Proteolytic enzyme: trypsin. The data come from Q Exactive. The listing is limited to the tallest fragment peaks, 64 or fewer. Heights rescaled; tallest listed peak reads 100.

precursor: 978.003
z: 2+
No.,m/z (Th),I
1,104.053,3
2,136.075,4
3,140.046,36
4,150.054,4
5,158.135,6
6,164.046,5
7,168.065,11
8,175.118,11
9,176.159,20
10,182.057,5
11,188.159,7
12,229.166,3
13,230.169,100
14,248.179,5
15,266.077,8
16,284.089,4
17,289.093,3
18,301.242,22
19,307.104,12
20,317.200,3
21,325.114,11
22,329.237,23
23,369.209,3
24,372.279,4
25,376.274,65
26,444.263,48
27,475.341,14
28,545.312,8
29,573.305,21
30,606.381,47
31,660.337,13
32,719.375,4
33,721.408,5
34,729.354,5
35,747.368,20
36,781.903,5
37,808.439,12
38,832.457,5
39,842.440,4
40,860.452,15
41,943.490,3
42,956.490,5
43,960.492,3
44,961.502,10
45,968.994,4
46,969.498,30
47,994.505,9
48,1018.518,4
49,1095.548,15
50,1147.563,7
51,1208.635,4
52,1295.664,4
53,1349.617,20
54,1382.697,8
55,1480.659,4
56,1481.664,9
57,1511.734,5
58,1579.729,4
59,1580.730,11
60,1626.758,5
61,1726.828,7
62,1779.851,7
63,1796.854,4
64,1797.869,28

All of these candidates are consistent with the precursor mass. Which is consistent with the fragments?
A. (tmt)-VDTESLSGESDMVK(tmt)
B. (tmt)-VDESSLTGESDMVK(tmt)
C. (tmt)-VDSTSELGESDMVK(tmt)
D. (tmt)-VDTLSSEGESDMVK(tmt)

B. Matched fragment ions of the b and y series: 17 for A, 24 for B, 17 for C and 18 for D.

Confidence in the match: almost certain, 99%
Peak annotations: 376.27: y1, 475.34: y2, 606.38: y3, 721.41: y4, 808.44: y5, 994.51: y7, 1095.55: y8, 1208.64: y9, 1295.66: y10, 1382.70: y11, 1511.73: y12, 1626.76: y13, 329.24: b1, 444.26: b2, 573.31: b3, 660.34: b4, 747.37: b5, 860.45: b6, 961.50: b7, 1018.52: b8, 1147.56: b9, 1349.62: b11, 1480.66: b12, 1579.73: b13, 729.35: b5-H2O, 842.44: b6-H2O, 943.49: b7-H2O, 301.24: a1, 545.31: a3, 719.38: a5, 832.46: a6, 968.99: prec-H2O(2+), 104.05: imm M, 230.17: whole tag